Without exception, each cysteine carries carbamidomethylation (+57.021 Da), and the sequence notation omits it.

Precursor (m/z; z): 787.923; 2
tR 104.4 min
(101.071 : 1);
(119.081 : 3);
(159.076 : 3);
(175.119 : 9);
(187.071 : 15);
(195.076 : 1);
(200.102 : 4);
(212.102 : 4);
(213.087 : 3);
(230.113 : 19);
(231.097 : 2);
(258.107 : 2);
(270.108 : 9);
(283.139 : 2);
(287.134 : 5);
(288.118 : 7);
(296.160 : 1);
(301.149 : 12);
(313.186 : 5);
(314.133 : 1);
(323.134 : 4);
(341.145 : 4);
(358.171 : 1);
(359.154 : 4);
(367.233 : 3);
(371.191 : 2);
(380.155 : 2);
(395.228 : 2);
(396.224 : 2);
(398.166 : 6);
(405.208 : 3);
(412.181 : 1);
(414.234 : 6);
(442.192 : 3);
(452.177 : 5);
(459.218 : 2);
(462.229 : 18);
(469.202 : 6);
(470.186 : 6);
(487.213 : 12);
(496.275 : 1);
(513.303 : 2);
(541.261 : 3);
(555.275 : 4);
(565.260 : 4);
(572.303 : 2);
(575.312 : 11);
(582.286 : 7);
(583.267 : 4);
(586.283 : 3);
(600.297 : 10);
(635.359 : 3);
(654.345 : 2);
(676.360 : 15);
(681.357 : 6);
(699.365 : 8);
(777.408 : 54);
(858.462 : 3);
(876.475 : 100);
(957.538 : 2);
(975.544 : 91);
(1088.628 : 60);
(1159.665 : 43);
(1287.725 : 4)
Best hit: GETQAIVVTTLGTER, secure
Elemental formula: C66H115N19O25
Bond coverage: 12 of 14
Neutral mass: 1573.831 Da
Labelled peaks: immonium Q at 101.071, a(2) at 159.076, y(1) at 175.119, b(2) at 187.071, int(QA) at 200.102, int(TQ-H2O) at 212.102, int(ET-H2O) at 213.087, int(TQ) at 230.113, int(ET) at 231.097, b(3)-H2O at 270.108, int(TQA-H2O) at 283.139, y(2)-NH3 at 287.134, b(3) at 288.118, int(TQA) at 301.149, int(QAI) at 313.186, int(ETQ-H2O) at 341.145, int(ETQ) at 359.154, b(4)-H2O at 398.166, y(3) at 405.208, int(TQAI) at 414.234, a(5) at 459.218, y(4) at 462.229, b(5)-H2O at 469.202, b(5)-NH3 at 470.186, b(5) at 487.213, a(6) at 572.303, y(5) at 575.312, b(6)-H2O at 582.286, b(6)-NH3 at 583.267, b(6) at 600.297, y(12)-H2O++ at 635.359, y(6) at 676.360, b(7)-H2O at 681.357, b(7) at 699.365, y(7) at 777.408, y(8)-H2O at 858.462, y(8) at 876.475, y(9)-H2O at 957.538, y(9) at 975.544, y(10) at 1088.628, y(11) at 1159.665, y(12) at 1287.725

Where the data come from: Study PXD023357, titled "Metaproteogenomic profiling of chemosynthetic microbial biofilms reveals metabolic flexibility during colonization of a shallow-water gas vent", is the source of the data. The sample: organism: microbial mat metagenome (Epsilon- and Gammaproteobacteria); material: filamentous microbial biofilm; setting: shallow-water marine gas vent, about 3 m depth; extract: total protein, Laemmli buffer and urea, in-gel trypsin digest; method: label-free nanoLC-MS/MS, C18, Q Exactive HF, data-dependent acquisition. The proteins underwent trypsin digestion.